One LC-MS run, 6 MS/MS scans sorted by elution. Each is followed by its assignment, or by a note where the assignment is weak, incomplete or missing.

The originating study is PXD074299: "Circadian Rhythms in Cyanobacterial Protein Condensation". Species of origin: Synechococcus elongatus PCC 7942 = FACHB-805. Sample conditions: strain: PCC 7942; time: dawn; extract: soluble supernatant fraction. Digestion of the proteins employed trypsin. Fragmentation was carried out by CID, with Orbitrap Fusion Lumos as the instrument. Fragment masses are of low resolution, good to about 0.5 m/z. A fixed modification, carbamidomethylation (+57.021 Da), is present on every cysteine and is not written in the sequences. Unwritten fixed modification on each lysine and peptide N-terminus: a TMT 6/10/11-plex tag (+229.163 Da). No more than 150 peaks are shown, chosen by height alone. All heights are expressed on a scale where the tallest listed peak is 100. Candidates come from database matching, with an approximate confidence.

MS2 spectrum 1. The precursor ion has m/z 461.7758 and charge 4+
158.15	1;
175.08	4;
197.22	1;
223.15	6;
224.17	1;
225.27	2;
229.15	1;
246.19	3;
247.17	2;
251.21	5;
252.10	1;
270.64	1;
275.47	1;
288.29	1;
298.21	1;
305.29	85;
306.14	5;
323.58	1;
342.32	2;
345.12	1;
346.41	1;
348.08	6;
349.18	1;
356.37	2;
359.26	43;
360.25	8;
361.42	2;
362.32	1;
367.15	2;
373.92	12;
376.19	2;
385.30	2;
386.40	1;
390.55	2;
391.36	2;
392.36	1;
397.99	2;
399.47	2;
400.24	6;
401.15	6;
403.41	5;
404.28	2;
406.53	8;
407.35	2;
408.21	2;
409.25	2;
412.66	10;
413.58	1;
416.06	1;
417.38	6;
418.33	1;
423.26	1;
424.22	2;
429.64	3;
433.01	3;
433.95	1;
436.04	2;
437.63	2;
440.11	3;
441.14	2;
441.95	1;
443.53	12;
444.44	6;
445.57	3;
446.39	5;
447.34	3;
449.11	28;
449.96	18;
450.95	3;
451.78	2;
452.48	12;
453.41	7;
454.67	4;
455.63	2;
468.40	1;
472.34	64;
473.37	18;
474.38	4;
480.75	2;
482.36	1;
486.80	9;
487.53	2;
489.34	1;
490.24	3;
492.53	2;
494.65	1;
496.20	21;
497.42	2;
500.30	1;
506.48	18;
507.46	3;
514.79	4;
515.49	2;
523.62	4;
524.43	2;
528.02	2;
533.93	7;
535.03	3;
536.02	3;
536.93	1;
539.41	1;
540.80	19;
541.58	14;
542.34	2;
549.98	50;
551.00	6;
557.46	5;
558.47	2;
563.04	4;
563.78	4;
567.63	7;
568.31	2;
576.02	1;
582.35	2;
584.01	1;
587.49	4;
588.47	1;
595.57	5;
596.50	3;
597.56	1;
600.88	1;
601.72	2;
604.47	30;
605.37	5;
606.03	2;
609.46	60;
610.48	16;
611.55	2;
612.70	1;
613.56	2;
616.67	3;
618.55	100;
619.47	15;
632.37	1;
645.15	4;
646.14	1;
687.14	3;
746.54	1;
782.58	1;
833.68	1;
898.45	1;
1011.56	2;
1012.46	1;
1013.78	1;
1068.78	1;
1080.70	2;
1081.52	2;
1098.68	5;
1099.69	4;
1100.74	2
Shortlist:
1. RVAGGEVLSHHIIAR: 0.99
Formula: C78[13C]4H139N26[15N]O21
Mass error: -0.1 ppm
Taxon: Synechococcus elongatus
Measured neutral mass: 1843.074 Da
What each peak is: y1 at 175.08, y2 at 246.19, y3 at 359.26, y4 at 472.34, y5 at 609.46, y5++ at 305.29, y6++ at 373.92, y7++ at 417.38, b8++ at 506.48, b9 at 1098.68, b9++ at 549.98, b10++ at 618.55, b10+++ at 412.66, b11++ at 687.14, b12+++ at 496.20, b9-H2O++ at 540.80, y3 M+1 at 360.25, y4 M+1 at 473.37, y5 M+1 at 610.48, b9 M+1 at 1099.69

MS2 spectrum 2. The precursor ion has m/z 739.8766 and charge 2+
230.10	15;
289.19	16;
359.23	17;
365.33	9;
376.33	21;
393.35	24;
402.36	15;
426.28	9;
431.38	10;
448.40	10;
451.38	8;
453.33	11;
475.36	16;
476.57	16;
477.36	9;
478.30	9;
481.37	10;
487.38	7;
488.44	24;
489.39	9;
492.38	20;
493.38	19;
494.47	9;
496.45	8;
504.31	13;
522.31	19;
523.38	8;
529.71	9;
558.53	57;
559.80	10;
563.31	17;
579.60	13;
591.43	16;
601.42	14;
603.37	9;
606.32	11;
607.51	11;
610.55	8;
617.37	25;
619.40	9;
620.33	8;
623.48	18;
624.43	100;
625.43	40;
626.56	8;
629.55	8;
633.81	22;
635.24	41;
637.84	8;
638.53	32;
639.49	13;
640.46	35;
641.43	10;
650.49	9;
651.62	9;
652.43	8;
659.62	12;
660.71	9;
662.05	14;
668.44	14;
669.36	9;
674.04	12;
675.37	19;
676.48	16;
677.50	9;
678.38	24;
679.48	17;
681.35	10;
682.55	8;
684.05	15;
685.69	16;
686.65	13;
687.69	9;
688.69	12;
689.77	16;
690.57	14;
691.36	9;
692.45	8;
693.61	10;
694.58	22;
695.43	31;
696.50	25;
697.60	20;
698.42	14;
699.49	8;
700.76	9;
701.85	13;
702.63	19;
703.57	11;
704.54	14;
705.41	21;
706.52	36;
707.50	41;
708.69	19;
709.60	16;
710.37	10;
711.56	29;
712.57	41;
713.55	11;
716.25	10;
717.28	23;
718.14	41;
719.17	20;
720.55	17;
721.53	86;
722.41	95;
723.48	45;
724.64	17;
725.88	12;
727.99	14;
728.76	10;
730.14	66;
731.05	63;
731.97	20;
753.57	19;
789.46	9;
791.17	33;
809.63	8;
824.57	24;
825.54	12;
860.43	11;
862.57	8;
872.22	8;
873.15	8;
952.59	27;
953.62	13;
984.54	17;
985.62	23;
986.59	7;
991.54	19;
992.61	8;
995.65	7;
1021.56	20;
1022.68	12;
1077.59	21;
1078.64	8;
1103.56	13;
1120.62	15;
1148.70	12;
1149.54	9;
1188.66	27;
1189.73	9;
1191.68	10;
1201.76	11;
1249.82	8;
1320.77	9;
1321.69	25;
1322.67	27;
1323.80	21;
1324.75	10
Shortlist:
1. TAGCATAEEAIR: 0.85
Formula: C57[13C]4H104N17[15N]O22S
Mass error: -0.8 ppm
Measured neutral mass: 1477.739 Da
What each peak is: y3 at 359.23, y4 at 488.44, y5 at 617.37, y7 at 789.46, y8 at 860.43, y10 at 1077.59, y11 at 1148.70, b2 at 402.36, b4 at 619.40, b6 at 791.17, b7 at 862.57, b8 at 991.54, b9 at 1120.62, b10 at 1191.68, a3 at 431.38, y4 M+1 at 489.39, b8 M+1 at 992.61, y10 M+1 at 1078.64, y11 M+1 at 1149.54

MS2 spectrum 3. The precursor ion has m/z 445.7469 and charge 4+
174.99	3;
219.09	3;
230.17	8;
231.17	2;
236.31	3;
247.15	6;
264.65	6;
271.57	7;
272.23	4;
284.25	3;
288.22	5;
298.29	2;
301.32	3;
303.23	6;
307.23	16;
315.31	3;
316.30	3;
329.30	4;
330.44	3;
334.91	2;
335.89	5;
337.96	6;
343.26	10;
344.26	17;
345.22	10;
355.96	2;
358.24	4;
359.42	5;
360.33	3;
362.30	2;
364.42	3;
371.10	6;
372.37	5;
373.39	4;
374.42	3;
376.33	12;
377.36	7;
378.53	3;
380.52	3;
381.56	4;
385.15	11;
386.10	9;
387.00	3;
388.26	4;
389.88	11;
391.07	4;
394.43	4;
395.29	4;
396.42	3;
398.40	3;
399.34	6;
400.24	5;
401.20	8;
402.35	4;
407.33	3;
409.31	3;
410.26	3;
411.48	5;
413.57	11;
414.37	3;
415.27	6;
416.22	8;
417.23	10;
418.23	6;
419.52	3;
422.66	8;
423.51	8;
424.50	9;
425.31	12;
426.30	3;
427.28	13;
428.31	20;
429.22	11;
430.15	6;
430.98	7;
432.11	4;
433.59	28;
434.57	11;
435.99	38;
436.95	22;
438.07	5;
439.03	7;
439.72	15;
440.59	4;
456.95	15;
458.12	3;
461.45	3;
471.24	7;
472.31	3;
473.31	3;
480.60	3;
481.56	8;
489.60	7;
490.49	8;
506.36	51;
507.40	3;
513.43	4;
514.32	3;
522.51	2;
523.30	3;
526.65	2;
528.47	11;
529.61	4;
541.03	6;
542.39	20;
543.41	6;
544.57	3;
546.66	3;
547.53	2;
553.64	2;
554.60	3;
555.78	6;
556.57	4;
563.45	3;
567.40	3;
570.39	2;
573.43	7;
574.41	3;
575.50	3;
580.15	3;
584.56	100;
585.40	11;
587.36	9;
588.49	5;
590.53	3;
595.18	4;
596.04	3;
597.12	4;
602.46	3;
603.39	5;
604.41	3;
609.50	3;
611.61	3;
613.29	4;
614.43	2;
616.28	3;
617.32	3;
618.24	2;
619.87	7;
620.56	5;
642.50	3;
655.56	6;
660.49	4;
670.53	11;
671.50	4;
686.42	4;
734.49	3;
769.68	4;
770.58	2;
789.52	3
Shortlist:
1. LQAAGVVN[Deamidated]DRDVHR: 0.95
Formula: C72[13C]4H127N24[15N]O24
Mass error: -0.3 ppm
Taxon: Synechococcus elongatus
Measured neutral mass: 1778.958 Da
What each peak is: y7++ at 456.95, y8++ at 506.36, y10++ at 584.56, b1 at 343.26, b3 at 542.39, b5 at 670.53, b3 M+1 at 543.41, b5 M+1 at 671.50

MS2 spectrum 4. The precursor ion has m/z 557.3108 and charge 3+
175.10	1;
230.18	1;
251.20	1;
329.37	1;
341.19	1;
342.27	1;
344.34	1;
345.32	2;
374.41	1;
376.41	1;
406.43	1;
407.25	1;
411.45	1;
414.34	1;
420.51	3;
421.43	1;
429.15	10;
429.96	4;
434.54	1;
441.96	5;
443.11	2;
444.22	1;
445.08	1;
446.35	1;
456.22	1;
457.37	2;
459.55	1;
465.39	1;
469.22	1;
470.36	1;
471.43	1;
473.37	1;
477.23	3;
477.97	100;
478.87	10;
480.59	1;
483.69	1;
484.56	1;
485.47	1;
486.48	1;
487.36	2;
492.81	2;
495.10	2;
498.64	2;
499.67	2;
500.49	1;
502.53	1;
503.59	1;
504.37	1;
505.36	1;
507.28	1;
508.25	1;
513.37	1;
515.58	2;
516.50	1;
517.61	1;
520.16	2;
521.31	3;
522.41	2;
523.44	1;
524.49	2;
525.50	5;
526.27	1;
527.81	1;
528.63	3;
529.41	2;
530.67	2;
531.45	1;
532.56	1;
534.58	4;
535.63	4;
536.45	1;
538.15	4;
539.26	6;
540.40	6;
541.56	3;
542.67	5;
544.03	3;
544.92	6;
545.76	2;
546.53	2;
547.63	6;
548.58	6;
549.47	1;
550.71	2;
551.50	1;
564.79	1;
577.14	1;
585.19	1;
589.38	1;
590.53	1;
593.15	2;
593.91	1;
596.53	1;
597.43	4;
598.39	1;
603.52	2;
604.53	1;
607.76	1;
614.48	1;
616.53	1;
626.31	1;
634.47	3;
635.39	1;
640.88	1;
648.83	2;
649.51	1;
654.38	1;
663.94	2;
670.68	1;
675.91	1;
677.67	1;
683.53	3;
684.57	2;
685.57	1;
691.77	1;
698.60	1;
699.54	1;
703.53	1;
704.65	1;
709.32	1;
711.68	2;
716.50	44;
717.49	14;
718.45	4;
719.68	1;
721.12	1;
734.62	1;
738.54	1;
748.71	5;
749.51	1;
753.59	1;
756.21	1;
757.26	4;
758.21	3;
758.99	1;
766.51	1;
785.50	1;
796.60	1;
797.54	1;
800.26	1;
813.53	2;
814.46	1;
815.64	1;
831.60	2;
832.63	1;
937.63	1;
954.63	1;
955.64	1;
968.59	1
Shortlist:
1. DRLPQN[Deamidated]LTQAQR: 0.98
Formula: C67[13C]4H121N22[15N]O23
Mass error: -0.3 ppm
Taxon: Synechococcus elongatus
Measured neutral mass: 1668.911 Da
What each peak is: y5 at 603.52, y6 at 716.50, b1 at 345.32, b6++ at 477.97, b9++ at 648.83, b3-NH3 at 597.43, b3-NH3 M+1 at 598.39, y5 M+1 at 604.53, y6 M+1 at 717.49

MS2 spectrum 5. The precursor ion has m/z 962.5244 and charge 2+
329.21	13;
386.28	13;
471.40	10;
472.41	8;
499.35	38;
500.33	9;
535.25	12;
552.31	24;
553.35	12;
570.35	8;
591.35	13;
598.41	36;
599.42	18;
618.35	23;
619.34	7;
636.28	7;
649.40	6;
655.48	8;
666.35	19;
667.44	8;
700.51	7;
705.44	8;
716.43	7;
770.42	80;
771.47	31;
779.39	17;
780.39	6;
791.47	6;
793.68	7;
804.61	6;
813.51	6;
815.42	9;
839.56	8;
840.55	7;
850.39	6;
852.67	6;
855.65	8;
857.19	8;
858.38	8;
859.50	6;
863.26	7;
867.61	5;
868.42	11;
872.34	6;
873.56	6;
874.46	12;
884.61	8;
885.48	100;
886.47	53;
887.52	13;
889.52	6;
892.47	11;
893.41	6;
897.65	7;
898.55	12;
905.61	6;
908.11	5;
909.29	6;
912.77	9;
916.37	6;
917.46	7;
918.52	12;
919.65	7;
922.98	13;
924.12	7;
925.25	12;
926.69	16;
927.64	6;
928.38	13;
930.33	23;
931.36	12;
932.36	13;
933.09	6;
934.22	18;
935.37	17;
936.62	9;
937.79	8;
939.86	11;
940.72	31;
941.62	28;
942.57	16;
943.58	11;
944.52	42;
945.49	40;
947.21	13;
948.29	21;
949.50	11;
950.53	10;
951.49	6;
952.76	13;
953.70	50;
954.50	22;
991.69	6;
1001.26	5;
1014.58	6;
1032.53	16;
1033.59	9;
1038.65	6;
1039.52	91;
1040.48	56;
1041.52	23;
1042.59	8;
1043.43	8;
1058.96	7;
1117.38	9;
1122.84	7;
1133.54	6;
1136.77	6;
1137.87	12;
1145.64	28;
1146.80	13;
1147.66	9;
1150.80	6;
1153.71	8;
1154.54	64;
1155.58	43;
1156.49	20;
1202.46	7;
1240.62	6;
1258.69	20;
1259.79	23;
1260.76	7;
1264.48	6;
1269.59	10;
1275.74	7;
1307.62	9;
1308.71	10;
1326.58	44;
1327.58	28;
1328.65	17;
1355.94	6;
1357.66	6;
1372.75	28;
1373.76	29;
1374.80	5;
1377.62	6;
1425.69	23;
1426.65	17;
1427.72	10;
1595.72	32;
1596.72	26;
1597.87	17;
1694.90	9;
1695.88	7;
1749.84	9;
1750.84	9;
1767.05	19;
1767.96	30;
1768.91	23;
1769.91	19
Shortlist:
1. VGLVGDDFIINP[Oxidation]TYR: 0.70
Measured neutral mass: 1923.034 Da
What each peak is: y4 at 552.31, y5 at 666.35, y6 at 779.39, y7 at 892.47, y8 at 1039.52, y9 at 1154.54, y10 at 1269.59, y11 at 1326.58, y12 at 1425.69, y14 at 1595.72, b1 at 329.21, b2 at 386.28, b3 at 499.35, b4 at 598.41, b5 at 655.48, b6 at 770.42, b7 at 885.48, b8 at 1032.53, b9 at 1145.64, b10 at 1258.69, b11 at 1372.75, b14 at 1749.84, y4-NH3 at 535.25, y7-H2O at 874.46, b7-H2O at 867.61, b8-H2O at 1014.58, b10-H2O at 1240.62, a3 at 471.40, a4 at 570.35, precursor-H2O++ at 953.70, b3 M+1 at 500.33, b4 M+1 at 599.42, y5 M+1 at 667.44, b6 M+1 at 771.47, y6 M+1 at 780.39, b7 M+1 at 886.47, y7 M+1 at 893.41, b8 M+1 at 1033.59, y8 M+1 at 1040.48, b9 M+1 at 1146.80, y9 M+1 at 1155.58, y11 M+1 at 1327.58, b11 M+1 at 1373.76, y12 M+1 at 1426.65, y14 M+1 at 1596.72, b14 M+1 at 1750.84

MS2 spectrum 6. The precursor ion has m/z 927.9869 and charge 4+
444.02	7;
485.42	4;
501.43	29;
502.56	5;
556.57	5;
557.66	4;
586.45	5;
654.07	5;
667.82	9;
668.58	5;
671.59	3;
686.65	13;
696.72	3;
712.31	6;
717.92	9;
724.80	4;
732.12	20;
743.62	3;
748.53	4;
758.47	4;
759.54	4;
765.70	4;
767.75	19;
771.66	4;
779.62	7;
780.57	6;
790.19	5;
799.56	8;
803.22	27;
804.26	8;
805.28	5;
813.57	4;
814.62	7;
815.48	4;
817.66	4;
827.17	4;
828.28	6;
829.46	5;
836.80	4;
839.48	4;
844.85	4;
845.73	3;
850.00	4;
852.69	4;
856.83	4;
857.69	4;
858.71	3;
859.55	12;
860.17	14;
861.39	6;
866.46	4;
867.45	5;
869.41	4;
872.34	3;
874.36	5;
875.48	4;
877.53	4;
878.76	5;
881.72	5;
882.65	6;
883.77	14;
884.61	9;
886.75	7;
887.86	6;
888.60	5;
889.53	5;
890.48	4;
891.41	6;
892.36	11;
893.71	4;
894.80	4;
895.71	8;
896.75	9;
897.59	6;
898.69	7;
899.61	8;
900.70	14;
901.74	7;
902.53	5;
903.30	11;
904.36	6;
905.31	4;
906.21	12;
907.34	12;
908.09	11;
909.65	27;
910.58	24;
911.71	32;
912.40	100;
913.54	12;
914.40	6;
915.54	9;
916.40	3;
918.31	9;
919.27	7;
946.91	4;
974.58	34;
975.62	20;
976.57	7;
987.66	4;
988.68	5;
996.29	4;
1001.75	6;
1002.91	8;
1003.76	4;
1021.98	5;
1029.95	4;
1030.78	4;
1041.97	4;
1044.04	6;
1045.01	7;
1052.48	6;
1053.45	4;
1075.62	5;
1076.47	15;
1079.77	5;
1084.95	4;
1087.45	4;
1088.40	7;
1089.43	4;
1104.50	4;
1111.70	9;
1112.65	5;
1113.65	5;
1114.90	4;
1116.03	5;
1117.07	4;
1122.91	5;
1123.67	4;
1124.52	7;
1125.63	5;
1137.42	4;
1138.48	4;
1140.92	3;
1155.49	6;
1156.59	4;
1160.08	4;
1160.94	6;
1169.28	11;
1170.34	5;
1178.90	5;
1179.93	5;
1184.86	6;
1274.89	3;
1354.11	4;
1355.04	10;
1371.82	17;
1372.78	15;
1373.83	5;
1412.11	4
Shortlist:
1. IAKDDIGYQAALTGQM[Oxidation]WPYHPEEFLALR selected as M+1: 0.65
2. IAKDDIGYQ[Deamidated]AALTGQM[Oxidation]WPYHPEEFLALR: 0.15
3. IAKDDIGYQAALTGQMW[Oxidation]PYHPEEFLALR selected as M+1: 0.10
4. IAKDDIGYQAALTGQ[Deamidated]M[Oxidation]WPYHPEEFLALR: 0.05
Taxon: Synechococcus elongatus
Measured neutral mass: 3707.918 Da (M+1 peak)
What each peak is for the leading candidate: y6 at 748.53, y7 at 877.53, y8 at 974.58, y9 at 1111.70, y11 at 1371.82, y11++ at 686.65, y23+++ at 903.30, b5++ at 501.43, b8++ at 667.82, b9++ at 732.12, b10++ at 767.75, b11++ at 803.22, b15++ at 1002.91, b16++ at 1076.47, b17++ at 1169.28, b20+++ at 912.40, y14-H2O++ at 908.09, y8 M+1 at 975.62, y9 M+1 at 1112.65, y11 M+1 at 1372.78